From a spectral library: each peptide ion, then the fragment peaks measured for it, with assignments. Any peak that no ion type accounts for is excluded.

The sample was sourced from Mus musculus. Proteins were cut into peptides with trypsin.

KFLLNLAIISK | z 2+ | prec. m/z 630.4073
101.107	4	a(1)
120.081	47	imm. F
129.102	100	y(1)-18
130.086	10	y(1)-17
147.113	23	y(1)
201.123	5	internal IS
216.134	8	y(2)-18
228.133	5	internal LN
234.145	38	y(2)
258.159	5	b(2)-18
259.143	5	b(2)-17
276.170	7	b(2)
299.171	6	internal NLA
341.219	6	internal LLN
347.229	17	y(3)
371.244	6	b(3)-18
389.254	6	b(3)
412.255	12	internal LNLA
460.313	6	y(4)
502.332	6	b(4)
531.349	8	y(5)
621.406	6	p-18(2+)
621.894	4	p-17(2+)
644.436	6	y(6)
729.463	5	b(6)
758.478	16	y(7)
783.469	6	b(7)-17
800.505	15	b(7)
871.562	17	y(8)
913.589	18	b(8)
984.648	25	y(9)
1026.664	6	b(9)
1131.717	15	y(10)
Probability: 99%

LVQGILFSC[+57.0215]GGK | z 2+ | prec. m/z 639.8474
101.071	36	imm. Q
120.081	25	imm. F
129.102	31	y(1)-18
130.086	12	y(1)-17
147.112	23	y(1)
171.113	6	internal GI
185.165	100	a(2)
186.088	15	internal QG
204.134	9	y(2)
213.160	32	b(2)
228.134	11	internal VQ
261.156	19	y(3)
284.196	7	internal GIL
299.171	27	internal QGI
341.217	11	b(3)
398.239	17	b(4)
421.186	30	y(4)
490.206	6	y(5)-18
508.219	75	y(5)
524.764	53	y(10)-18(2+)
655.287	81	y(6)
768.369	90	y(7)
881.455	22	y(8)
938.475	75	y(9)
1048.522	10	y(10)-18
1049.509	43	y(10)-17
1066.535	26	y(10)
1165.598	12	y(11)
Probability: 99%